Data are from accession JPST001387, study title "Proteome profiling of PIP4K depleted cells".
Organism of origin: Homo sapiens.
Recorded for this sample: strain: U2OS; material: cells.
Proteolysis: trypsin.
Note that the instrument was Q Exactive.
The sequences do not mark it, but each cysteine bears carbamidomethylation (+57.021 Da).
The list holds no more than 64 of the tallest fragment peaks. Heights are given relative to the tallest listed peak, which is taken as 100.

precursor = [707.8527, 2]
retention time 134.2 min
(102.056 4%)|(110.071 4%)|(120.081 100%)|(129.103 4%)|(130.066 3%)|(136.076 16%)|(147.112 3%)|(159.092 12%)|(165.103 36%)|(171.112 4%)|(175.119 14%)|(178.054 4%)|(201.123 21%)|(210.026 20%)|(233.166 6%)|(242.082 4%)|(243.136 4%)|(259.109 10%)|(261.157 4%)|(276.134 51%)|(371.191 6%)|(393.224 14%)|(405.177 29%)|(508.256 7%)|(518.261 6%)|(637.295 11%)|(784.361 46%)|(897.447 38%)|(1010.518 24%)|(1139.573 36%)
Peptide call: FQELIFEDFAR, 99%
PTMs: none; Formula: C67H95N15O19; Precursor error: -1.4 ppm; Explained intensity: 69%; Bonds covered: 8 of 10; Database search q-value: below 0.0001; Protein: Protein Niban 2 (NIBAN2, Q96TA1); Residues: 519-529; Species: Homo sapiens; Precursor neutral mass: 1413.691 Da; Residues whose order the peaks leave open: F1-Q2, F9-A10
Fragment matches: {"y1": 175.12, "y3": 393.22, "y4": 508.26, "y5": 637.30, "y6": 784.36, "y7": 897.45, "y9": 1139.57, "b2": 276.13, "b3": 405.18, "b4": 518.26, "b2-NH3": 259.11, "internal EL": 243.14, "internal QEL": 371.19, "immonium E": 102.06, "immonium F": 120.08}